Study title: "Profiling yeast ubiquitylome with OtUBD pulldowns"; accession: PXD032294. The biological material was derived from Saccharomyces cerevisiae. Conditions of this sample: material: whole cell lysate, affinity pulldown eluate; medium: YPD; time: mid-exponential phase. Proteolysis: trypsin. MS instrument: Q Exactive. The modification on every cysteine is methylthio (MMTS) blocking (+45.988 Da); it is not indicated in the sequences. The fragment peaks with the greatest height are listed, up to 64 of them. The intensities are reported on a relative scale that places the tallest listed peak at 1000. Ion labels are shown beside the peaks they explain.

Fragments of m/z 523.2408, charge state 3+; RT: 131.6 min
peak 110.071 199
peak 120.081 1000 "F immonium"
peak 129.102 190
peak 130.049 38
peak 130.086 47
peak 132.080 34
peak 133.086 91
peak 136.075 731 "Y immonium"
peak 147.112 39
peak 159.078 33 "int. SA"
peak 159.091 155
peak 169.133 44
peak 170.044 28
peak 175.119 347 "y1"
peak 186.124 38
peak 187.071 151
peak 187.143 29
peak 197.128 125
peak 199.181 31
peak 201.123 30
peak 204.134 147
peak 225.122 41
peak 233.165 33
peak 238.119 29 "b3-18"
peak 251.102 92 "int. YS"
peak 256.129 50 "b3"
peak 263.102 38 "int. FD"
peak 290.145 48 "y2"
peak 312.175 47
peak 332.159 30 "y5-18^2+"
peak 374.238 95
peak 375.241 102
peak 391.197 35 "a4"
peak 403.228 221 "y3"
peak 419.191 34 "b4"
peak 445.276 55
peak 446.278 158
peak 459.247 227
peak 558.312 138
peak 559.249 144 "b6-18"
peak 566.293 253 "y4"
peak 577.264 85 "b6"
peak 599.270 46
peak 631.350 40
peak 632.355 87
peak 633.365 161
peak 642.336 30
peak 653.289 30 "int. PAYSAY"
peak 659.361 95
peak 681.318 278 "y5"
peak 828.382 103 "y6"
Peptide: SPAYSAYFDYLDR - firm, 99%
Modifications: none | Molecular formula: C73H98N16O23 | Error: +1.0 ppm | Source protein: Alpha-1,2 mannosyltransferase KTR1 (KTR1, P27810) | Protein's organism: Saccharomyces cerevisiae | Measured neutral mass: 1566.701 Da | Residues the ladder does not order: S1-A3, S5-A6